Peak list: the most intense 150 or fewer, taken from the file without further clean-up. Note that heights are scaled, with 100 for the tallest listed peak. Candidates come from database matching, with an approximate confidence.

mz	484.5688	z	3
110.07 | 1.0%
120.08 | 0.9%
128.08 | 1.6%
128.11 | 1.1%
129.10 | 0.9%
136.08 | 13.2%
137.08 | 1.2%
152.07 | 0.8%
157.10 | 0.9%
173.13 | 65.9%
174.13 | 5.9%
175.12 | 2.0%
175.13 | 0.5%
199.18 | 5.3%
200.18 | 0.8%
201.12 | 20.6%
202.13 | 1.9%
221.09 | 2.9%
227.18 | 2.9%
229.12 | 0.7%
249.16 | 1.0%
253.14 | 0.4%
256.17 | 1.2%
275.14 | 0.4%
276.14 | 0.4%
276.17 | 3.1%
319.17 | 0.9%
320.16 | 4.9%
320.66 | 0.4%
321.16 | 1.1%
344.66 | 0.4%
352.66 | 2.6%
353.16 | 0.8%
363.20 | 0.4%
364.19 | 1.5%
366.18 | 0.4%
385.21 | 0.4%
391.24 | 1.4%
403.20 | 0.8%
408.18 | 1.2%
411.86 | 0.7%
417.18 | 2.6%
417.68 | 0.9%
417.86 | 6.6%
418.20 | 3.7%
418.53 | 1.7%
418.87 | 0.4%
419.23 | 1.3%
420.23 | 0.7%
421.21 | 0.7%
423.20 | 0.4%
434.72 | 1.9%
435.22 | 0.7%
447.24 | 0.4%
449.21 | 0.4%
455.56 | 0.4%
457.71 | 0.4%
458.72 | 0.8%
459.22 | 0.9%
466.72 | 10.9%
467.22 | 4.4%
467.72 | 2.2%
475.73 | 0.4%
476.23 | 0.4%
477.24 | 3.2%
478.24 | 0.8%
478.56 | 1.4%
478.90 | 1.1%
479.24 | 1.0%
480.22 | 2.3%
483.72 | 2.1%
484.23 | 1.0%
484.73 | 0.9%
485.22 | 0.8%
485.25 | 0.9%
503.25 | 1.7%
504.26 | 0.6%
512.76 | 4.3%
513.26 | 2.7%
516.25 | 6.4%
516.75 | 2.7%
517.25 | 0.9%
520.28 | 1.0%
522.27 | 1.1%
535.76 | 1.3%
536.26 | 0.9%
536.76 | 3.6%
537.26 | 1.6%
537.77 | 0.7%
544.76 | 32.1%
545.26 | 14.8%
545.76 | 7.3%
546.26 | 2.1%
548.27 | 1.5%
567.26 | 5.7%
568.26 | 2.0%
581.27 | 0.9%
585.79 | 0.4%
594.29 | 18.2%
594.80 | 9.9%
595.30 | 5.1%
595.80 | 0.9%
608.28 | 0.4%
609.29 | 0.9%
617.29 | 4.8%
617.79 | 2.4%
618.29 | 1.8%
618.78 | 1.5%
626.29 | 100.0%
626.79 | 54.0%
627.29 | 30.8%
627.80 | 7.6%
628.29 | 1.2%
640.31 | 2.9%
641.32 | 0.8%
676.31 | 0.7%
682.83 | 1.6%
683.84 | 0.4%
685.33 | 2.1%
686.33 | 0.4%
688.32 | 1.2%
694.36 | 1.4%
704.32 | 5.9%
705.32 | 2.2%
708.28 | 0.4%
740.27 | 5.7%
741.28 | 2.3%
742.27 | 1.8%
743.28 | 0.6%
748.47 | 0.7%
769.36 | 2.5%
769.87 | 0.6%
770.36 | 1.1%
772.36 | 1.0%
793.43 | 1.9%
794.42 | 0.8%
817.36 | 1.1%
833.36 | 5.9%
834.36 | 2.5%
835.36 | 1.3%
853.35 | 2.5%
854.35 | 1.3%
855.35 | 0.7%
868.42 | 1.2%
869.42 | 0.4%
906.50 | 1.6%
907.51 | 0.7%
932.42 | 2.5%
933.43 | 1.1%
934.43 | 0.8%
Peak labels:
ion	m/z
y1	175.12
y3	423.20
y4	480.22
y5	567.26
y6	704.32
y6(2+)	352.66
y7	833.36
y7(2+)	417.18
y8	932.42
y8(2+)	466.72
y9(2+)	516.25
y10(2+)	544.76
y11(2+)	626.29
y11(3+)	417.86
y12(2+)	682.83
y12(3+)	455.56
b2	201.12
b3	364.19
b4	421.21
b5	520.28
y5-CH4SO	503.25
y6-CH4SO	640.31
y6-CH4SO(2+)	320.66
y7-CH4SO	769.36
y7-H2O(2+)	408.18
y8-CH4SO	868.42
y8-CH4SO(2+)	434.72
y8-H2O(2+)	457.71
y10-CH4SO(2+)	512.76
y10-H2O(2+)	535.76
y11-CH4SO(2+)	594.29
y11-H2O(2+)	617.29
b4-H2O	403.20
a2	173.13
precursor-H2O(3+)	478.56
internal GV-CO	129.10
internal GV	157.10
internal YG	221.09
internal VE	229.12
internal GVV	256.17
internal YGV	320.16
internal VEH	366.18
internal GVVE	385.21
internal YGVV	419.23
imm. H	110.07
imm. Y	136.08
imm. Y M+1	137.08
a2 M+1	174.13
b2 M+1	202.13
internal YGV M+1	321.16
y6(2+) M+1	353.16
y7(2+) M+1	417.68
y11(3+) M+1	418.20
y11(3+) M+2	418.53
y11(3+) M+3	418.87
y8-CH4SO(2+) M+1	435.22
y8(2+) M+1	467.22
y8(2+) M+2	467.72
y5-CH4SO M+1	504.26
y10-CH4SO(2+) M+1	513.26
y9(2+) M+1	516.75
y9(2+) M+2	517.25
y10-H2O(2+) M+1	536.26
y10(2+) M+1	545.26
y10(2+) M+2	545.76
y10(2+) M+3	546.26
y5 M+1	568.26
y11-CH4SO(2+) M+1	594.80
y11-CH4SO(2+) M+2	595.30
y11-CH4SO(2+) M+3	595.80
y11-H2O(2+) M+1	617.79
y11-H2O(2+) M+2	618.29
y11-H2O(2+) M+3	618.78
y11(2+) M+1	626.79
y11(2+) M+2	627.29
y11(2+) M+3	627.80
y6-CH4SO M+1	641.32
y6 M+1	705.32
y7-CH4SO M+1	770.36
y7 M+1	834.36
y7 M+2	835.36
y8-CH4SO M+1	869.42
y8 M+1	933.43
y8 M+2	934.43
Shortlist: {"SLYGVVEHSGTM[+15.9949]R": "99%"}
Modifications: oxidation on M12; Elemental formula: C61H98N18O21S; Precursor error: -2.0 ppm; Intensity explained: 87%; Backbone bonds with an ion: 11 of 12; Protein match: Ubiquitin carboxyl-terminal hydrolase 16 (USP16, Q9Y5T5); Position in protein: 743-755; Observed mass: 1450.685 Da

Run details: Source organism: Homo sapiens. Acquired with HCD fragmentation.